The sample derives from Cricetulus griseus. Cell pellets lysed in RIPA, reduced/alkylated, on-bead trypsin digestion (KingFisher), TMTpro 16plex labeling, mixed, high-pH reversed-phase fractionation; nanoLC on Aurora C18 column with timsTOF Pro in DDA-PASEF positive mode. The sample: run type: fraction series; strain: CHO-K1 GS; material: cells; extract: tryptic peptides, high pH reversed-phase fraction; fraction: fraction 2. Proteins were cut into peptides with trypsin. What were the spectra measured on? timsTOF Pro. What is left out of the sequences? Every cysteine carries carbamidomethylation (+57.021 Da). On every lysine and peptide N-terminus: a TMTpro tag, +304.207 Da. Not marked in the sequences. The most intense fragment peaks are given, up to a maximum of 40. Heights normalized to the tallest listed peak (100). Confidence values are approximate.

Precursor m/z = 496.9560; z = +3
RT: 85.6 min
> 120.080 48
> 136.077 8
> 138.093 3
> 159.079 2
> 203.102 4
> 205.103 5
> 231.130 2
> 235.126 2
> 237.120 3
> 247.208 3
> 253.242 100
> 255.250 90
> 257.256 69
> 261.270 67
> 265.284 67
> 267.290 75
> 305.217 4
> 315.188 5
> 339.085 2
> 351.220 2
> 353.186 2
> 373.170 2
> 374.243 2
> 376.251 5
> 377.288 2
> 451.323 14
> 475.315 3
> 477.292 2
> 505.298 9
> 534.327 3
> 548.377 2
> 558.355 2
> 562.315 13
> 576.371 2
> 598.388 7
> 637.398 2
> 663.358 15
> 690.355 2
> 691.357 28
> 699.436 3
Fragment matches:
m/z 451.323: y1
m/z 598.388: y2
m/z 699.436: y3
m/z 376.251: b1
m/z 505.298: b2
m/z 562.315: b3
m/z 691.357: b4
m/z 663.358: a4
m/z 120.080: immonium F
m/z 305.217: tag ion
Rank 1: AEGEVTFK [95%]
Error: -1.3 ppm
Share of listed intensity explained: 22%
Backbone bonds with an ion: 7 of 7
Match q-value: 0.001
Protein match: Endoplasmin (Hsp90b1, G3HQM6)
Position in protein: 377-384
Protein's organism: Cricetulus griseus
Observed mass: 1487.846 Da
Residues the ladder does not order: none